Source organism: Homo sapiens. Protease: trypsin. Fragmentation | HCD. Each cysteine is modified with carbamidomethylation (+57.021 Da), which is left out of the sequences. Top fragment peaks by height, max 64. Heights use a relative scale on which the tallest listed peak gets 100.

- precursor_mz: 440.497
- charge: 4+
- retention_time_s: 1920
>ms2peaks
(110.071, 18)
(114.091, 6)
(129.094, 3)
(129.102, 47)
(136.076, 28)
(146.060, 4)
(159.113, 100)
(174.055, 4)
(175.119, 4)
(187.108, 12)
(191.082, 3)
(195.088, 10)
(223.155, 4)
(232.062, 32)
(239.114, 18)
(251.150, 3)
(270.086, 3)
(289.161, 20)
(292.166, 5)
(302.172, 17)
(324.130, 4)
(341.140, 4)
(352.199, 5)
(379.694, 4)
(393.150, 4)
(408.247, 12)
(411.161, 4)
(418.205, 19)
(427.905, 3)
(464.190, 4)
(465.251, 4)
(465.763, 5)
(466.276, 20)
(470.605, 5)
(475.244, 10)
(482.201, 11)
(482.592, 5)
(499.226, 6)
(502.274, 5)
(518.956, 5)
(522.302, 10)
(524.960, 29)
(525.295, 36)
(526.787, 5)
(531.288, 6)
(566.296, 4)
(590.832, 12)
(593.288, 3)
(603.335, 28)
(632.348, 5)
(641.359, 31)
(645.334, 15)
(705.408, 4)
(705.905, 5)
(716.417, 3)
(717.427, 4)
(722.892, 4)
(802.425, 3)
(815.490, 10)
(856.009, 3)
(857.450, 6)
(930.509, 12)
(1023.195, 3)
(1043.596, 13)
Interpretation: SVYKTHIDVIHYRK (confidence 99%)
PTMs: none; Monoisotopic mass: 1757.9577 Da; Share of listed intensity explained: 68%; Precursor neutral mass: 1757.959 Da
Peak assignments: immonium H (110.071), y_1-H2O (129.102), immonium Y (136.076), a_2 (159.113), b_2 (187.108), int HI-CO (223.155), int TH (239.114), int HI (251.150), int YK (292.166), y_4²⁺ (302.172), int THI (352.199), y_6²⁺ (408.247), y_10³⁺ (427.905), y_7²⁺ (465.763), y_3 (466.276), y_11³⁺ (470.605), y_8²⁺ (522.302), y_12³⁺ (524.960), y_12³⁺+i (525.295), y_9²⁺ (590.832), y_4 (603.335), y_10-H2O²⁺ (632.348), y_10²⁺ (641.359), y_11²⁺ (705.408), y_11²⁺+i (705.905), y_5 (716.417), y_6 (815.490), y_7 (930.509), y_8 (1043.596)